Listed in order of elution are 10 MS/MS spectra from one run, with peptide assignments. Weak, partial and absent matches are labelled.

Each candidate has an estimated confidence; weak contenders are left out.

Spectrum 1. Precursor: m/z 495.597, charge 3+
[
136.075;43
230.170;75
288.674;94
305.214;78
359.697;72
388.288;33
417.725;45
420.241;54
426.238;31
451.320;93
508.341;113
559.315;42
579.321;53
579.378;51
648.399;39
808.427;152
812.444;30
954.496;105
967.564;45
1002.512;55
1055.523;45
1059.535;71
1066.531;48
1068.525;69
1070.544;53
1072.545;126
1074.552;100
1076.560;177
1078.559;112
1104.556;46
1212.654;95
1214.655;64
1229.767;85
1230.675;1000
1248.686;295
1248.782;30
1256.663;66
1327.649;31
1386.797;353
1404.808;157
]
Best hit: [TMTpro]-DRYS[Phospho]AGK[TMTpro]
Match probability: 0.98
Peaks accounted for: 136.075 (imm(Y)), 288.674 (b2²⁺), 305.214 (cleaved tag), 420.241 (b1), 451.320 (y1), 508.341 (y2), 559.315 (b2-NH3), 579.378 (y3), 648.399 (y4-H3PO4), 808.427 (b4-H3PO4), 967.564 (y6-H3PO4)

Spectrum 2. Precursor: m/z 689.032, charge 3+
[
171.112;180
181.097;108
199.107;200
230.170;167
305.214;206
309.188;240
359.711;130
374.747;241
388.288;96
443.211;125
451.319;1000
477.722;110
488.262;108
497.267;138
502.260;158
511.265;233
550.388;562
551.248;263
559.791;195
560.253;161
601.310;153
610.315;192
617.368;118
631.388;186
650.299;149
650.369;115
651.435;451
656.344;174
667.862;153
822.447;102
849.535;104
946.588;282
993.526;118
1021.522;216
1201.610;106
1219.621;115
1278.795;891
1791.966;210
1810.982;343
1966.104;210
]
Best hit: [TMTpro]-RSS[Phospho]TSSEPTPTVK[TMTpro]
Match probability: 0.70
Could also be: [TMTpro]-RS[Phospho]STSSEPTPTVK[TMTpro] (confidence 0.25)
Too few site-determining ions to place the modification firmly.
Peaks accounted for under the best match: 171.112 (internal PT-CO), 181.097 (internal PT-H2O), 199.107 (internal PT), 305.214 (cleaved tag), 309.188 (b3-H3PO4²⁺), 359.711 (b4-H3PO4²⁺), 374.747 (y4²⁺), 443.211 (b5-H2O²⁺), 451.319 (y1), 511.265 (b7-H3PO4²⁺), 550.388 (y2), 551.248 (b7-H2O²⁺), 559.791 (b8-H3PO4²⁺), 560.253 (b7²⁺), 610.315 (b9-H3PO4²⁺), 617.368 (b3-H3PO4), 650.299 (b9-H2O²⁺), 651.435 (y3), 849.535 (y5), 946.588 (y6), 1021.522 (b7-H3PO4), 1219.621 (b9-H3PO4)

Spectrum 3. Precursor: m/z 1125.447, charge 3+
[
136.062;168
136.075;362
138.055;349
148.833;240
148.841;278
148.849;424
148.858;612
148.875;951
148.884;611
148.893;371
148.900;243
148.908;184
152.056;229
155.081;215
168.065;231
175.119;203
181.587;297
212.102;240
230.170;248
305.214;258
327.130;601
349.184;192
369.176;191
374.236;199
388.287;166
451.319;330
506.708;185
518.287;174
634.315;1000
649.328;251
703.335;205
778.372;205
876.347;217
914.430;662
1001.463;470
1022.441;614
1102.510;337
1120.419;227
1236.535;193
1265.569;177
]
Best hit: [TMTpro]-SGS[Phospho]MEEDVDTSPGGDYYTSPNS[Phospho]PTSSSR
Match probability: 0.50
Could also be: [TMTpro]-S[Phospho]GSMEEDVDTSPGGDYYTSPNS[Phospho]PTSSSR (confidence 0.40)
Too few site-determining ions to place the modification firmly.
Peaks accounted for under the best match: 136.075 (imm(Y)), 155.081 (internal PG), 175.119 (y1), 212.102 (internal PN), 305.214 (cleaved tag), 327.130 (internal PGGD), 349.184 (y3), 506.708 (y9²⁺), 518.287 (b3-H3PO4), 634.315 (y6), 649.328 (b4-H3PO4), 703.335 (y7-H3PO4), 778.372 (b5-H3PO4), 876.347 (b5), 914.430 (y9-H3PO4), 1001.463 (y10-H3PO4), 1022.441 (b7-H3PO4), 1102.510 (y11-H3PO4), 1120.419 (b7), 1236.535 (b9-H3PO4), 1265.569 (y12-H3PO4)

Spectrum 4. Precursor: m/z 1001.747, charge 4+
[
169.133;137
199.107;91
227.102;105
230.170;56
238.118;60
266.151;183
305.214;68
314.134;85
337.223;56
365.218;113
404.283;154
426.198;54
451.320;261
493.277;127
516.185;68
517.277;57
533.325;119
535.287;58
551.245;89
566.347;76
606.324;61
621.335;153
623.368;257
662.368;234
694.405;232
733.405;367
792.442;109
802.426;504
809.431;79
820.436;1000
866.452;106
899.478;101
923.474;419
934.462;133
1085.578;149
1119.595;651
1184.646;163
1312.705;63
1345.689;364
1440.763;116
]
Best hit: [TMTpro]-VEEASPPAVQQPTDPAS[Phospho]PTVATTPEPVGGDAGDK[TMTpro]
Match probability: 0.60
Could also be: [TMTpro]-VEEASPPAVQQPTDPASPTVATT[Phospho]PEPVGGDAGDK[TMTpro] (confidence 0.15); [TMTpro]-VEEASPPAVQQPT[Phospho]DPASPTVATTPEPVGGDAGDK[TMTpro] (confidence 0.10); [TMTpro]-VEEASPPAVQQPTDPASPT[Phospho]VATTPEPVGGDAGDK[TMTpro] (confidence 0.05)
Too few site-determining ions to place the modification firmly.
Peaks accounted for under the best match: 199.107 (internal PT), 227.102 (internal PE), 266.151 (internal PPA), 305.214 (cleaved tag), 314.134 (internal PTD), 365.218 (internal PPAV), 404.283 (b1), 426.198 (internal PVGGD), 451.320 (y1), 493.277 (internal PPAVQ), 533.325 (b2), 566.347 (y2), 621.335 (internal PPAVQQ), 623.368 (y3), 662.368 (b3), 694.405 (y4), 733.405 (b4), 792.442 (a5), 802.426 (b5-H2O), 809.431 (y5), 820.436 (b5), 866.452 (y6), 899.478 (b6-H2O), 923.474 (y7), 1085.578 (b8), 1119.595 (y9), 1184.646 (b9), 1312.705 (b10), 1345.689 (y11), 1440.763 (b11)

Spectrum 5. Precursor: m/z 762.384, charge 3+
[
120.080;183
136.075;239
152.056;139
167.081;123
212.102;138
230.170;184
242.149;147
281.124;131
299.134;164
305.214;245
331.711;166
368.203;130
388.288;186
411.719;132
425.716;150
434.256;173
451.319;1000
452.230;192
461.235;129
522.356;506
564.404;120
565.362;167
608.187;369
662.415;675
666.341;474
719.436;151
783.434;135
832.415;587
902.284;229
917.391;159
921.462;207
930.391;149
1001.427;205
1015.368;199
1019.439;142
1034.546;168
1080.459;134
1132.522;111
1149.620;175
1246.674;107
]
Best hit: [TMTpro]-EYS[Phospho]PSALQLENM[Oxidation]AK[TMTpro]
Match probability: 0.99
Peaks accounted for: 136.075 (imm(Y)), 305.214 (cleaved tag), 434.256 (b1), 451.319 (y1), 522.356 (y2), 666.341 (b3-H3PO4), 719.436 (y4-CH4SO), 783.434 (y4), 921.462 (b6-H3PO4), 930.391 (b5-H2O), 1001.427 (b6-H2O), 1019.439 (b6), 1034.546 (b7-H3PO4), 1132.522 (b7)

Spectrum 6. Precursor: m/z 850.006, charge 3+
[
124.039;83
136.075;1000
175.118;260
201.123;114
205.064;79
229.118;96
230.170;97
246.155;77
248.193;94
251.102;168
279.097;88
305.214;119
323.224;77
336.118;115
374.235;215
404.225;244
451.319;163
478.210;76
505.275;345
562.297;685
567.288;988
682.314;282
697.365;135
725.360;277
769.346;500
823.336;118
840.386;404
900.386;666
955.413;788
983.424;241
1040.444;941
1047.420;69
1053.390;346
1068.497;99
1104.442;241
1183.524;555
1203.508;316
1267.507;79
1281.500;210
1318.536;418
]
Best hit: [TMTpro]-S[Phospho]MGYDDLDYGM[Oxidation]MSDYGTAR
Match probability: 0.98
Peaks accounted for: 136.075 (imm(Y)), 175.118 (y1), 201.123 (internal DL-CO), 205.064 (internal GM[Oxidation]), 229.118 (internal DL), 246.155 (y2), 251.102 (internal YD-CO), 279.097 (internal YD), 305.214 (cleaved tag), 336.118 (internal GYD), 404.225 (y4), 505.275 (b2-H3PO4), 562.297 (b3-H3PO4), 567.288 (y5), 682.314 (y6), 725.360 (b4-H3PO4), 769.346 (y7), 823.336 (b4), 840.386 (b5-H3PO4), 900.386 (y8), 955.413 (b6-H3PO4), 983.424 (y9-CH4SO), 1040.444 (y10-CH4SO), 1047.420 (y9), 1053.390 (b6), 1068.497 (b7-H3PO4), 1104.442 (y10), 1183.524 (b8-H3PO4), 1203.508 (y11-CH4SO), 1267.507 (y11), 1281.500 (b8), 1318.536 (y12-CH4SO)

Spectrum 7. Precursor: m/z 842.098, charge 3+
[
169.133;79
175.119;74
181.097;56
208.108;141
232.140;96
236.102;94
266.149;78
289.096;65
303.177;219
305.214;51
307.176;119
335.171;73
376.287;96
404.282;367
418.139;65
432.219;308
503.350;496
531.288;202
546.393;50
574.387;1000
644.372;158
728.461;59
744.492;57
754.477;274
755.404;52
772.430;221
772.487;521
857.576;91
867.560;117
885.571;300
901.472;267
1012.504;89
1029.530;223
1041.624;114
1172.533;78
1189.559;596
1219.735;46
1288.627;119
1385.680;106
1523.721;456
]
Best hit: [TMTpro]-VVAPTISS[Phospho]PVC[Carbamidomethyl]QEQLVEAGR
Match probability: 0.80
Could also be: [TMTpro]-VVAPTIS[Phospho]SPVC[Carbamidomethyl]QEQLVEAGR (confidence 0.15)
Too few site-determining ions to place the modification firmly.
Peaks accounted for under the best match: 175.119 (y1), 232.140 (y2), 266.149 (y5²⁺), 289.096 (internal C[Carbamidomethyl]Q), 303.177 (y3), 305.214 (cleaved tag), 376.287 (a1), 404.282 (b1), 418.139 (internal C[Carbamidomethyl]QE), 432.219 (y4), 503.350 (b2), 531.288 (y5), 546.393 (a3), 574.387 (b3), 644.372 (y6), 744.492 (a5), 754.477 (b5-H2O), 755.404 (y7-NH3), 772.430 (y7), 772.487 (b5), 857.576 (a6), 867.560 (b6-H2O), 885.571 (b6), 901.472 (y8), 1012.504 (y9-NH3), 1029.530 (y9), 1041.624 (b8-H3PO4), 1172.533 (y10-NH3), 1189.559 (y10), 1288.627 (y11), 1385.680 (y12)

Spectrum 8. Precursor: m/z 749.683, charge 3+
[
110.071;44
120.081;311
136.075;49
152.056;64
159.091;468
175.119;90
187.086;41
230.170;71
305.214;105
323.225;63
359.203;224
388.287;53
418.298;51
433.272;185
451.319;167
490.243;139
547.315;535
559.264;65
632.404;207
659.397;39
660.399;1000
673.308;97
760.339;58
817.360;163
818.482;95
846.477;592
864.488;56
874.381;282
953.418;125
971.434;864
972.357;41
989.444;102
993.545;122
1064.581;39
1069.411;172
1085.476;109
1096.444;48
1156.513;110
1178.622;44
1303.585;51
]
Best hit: [TMTpro]-QNLWFANPGGSNS[Phospho]MPSR
Match probability: 0.98
Peaks accounted for: 120.081 (imm(F)), 159.091 (imm(W)), 175.119 (y1), 305.214 (cleaved tag), 359.203 (y3), 433.272 (b1), 490.243 (y4), 547.315 (b2), 559.264 (y5-H3PO4), 632.404 (a3), 660.399 (b3), 673.308 (y6-H3PO4), 760.339 (y7-H3PO4), 817.360 (y8-H3PO4), 818.482 (a4), 846.477 (b4), 874.381 (y9-H3PO4), 971.434 (y10-H3PO4), 972.357 (y9), 993.545 (b5), 1064.581 (b6), 1069.411 (y10), 1085.476 (y11-H3PO4), 1156.513 (y12-H3PO4), 1178.622 (b7), 1303.585 (y13-H3PO4)

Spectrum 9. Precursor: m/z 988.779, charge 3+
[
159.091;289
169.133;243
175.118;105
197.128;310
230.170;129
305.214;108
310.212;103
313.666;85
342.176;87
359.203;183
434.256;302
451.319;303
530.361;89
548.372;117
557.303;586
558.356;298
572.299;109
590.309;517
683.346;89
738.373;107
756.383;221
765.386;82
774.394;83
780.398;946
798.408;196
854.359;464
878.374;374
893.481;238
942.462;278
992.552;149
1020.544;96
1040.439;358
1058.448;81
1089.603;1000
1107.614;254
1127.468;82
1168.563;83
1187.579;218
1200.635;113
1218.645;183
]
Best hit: [TMTpro]-ESS[Phospho]PSWSTDSSLEPVLPGS[Phospho]PTPSR
Match probability: 0.80
Could also be: [TMTpro]-ES[Phospho]SPSWSTDSSLEPVLPGS[Phospho]PTPSR (confidence 0.20)
Too few site-determining ions to place the modification firmly.
Peaks accounted for under the best match: 159.091 (imm(W)), 169.133 (internal PV-CO), 175.118 (y1), 197.128 (internal PV), 305.214 (cleaved tag), 310.212 (internal PVL), 313.666 (y6-H3PO4²⁺), 342.176 (y3-NH3), 359.203 (y3), 434.256 (b1), 557.303 (y5), 590.309 (b3-H3PO4), 683.346 (y7-H3PO4), 774.394 (b5-H3PO4), 780.398 (y8-H3PO4), 854.359 (b5-H2O), 878.374 (y8), 893.481 (y9-H3PO4), 992.552 (y10-H3PO4), 1040.439 (b6-H2O), 1058.448 (b6), 1089.603 (y11-H3PO4), 1127.468 (b7-H2O), 1187.579 (y11), 1218.645 (y12-H3PO4)

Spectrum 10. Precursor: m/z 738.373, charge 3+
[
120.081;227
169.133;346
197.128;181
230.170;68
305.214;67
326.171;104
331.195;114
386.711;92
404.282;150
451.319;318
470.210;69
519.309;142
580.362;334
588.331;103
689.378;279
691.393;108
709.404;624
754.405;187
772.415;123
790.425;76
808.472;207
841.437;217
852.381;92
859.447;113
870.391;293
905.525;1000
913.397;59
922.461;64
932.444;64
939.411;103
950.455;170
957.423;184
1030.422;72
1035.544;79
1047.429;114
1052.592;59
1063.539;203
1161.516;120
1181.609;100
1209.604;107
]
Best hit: [TMTpro]-VDS[Phospho]TTC[Carbamidomethyl]LFPVEEK[TMTpro]
Match probability: 0.90
Could also be: [TMTpro]-VDST[Phospho]TC[Carbamidomethyl]LFPVEEK[TMTpro] (confidence 0.10)
Too few site-determining ions to place the modification firmly.
Peaks accounted for under the best match: 120.081 (imm(F)), 169.133 (internal PV-CO), 197.128 (internal PV), 305.214 (cleaved tag), 326.171 (internal PVE), 404.282 (b1), 451.319 (y1), 519.309 (b2), 580.362 (y2), 588.331 (b3-H3PO4), 689.378 (b4-H3PO4), 691.393 (y3-H2O), 709.404 (y3), 790.425 (b5-H3PO4), 808.472 (y4), 870.391 (b5-H2O), 905.525 (y5), 950.455 (b6-H3PO4), 1030.422 (b6-H2O), 1052.592 (y6), 1063.539 (b7-H3PO4), 1161.516 (b7)

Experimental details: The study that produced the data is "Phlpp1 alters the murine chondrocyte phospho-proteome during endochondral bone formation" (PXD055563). Sample: Mus musculus. Conditions of this sample: material: chondrocytes; extract: phosphopeptide enriched (Fe-NTA); fraction: 08. Digestion of the proteins employed trypsin. Acquisition was done on Orbitrap Fusion Lumos.